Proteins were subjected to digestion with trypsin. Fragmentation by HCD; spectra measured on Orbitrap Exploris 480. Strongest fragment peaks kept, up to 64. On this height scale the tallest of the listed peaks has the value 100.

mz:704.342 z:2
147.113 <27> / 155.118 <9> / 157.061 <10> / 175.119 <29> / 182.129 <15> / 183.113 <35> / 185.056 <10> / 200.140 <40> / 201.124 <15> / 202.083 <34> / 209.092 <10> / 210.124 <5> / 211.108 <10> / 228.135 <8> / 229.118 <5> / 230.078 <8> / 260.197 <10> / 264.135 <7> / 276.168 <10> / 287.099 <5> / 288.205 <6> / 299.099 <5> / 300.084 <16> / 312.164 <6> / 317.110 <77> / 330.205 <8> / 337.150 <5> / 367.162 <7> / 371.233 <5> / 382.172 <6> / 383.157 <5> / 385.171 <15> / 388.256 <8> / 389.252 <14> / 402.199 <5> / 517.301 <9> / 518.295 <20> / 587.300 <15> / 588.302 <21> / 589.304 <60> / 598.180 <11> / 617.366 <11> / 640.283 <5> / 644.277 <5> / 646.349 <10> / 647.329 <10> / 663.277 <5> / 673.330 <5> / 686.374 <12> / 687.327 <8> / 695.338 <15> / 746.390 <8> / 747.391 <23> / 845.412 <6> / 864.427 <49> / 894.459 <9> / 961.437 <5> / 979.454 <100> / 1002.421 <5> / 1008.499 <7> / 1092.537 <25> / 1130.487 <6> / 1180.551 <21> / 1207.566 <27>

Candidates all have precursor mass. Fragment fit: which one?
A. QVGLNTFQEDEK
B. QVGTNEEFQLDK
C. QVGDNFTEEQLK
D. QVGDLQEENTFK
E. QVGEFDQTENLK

Option C. Compare the matched b and y ions: 3 for A, 3 for B, 9 for C, 4 for D and 4 for E.

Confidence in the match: very high, 99%
Matched peaks: 147.113 y1; 260.197 y2; 388.256 y3; 517.301 y4; 747.391 y6; 894.459 y7; 1008.499 y8; 1180.551 y10; 228.135 b2; 371.233 y3-17; 210.124 b2-18; 211.108 b2-17; 382.172 b4-18; 383.157 b4-17; 1002.421 b9-18; 1130.487 b10-18; 200.140 a2; 695.338 precursor-18^2+; 287.099 internal GDN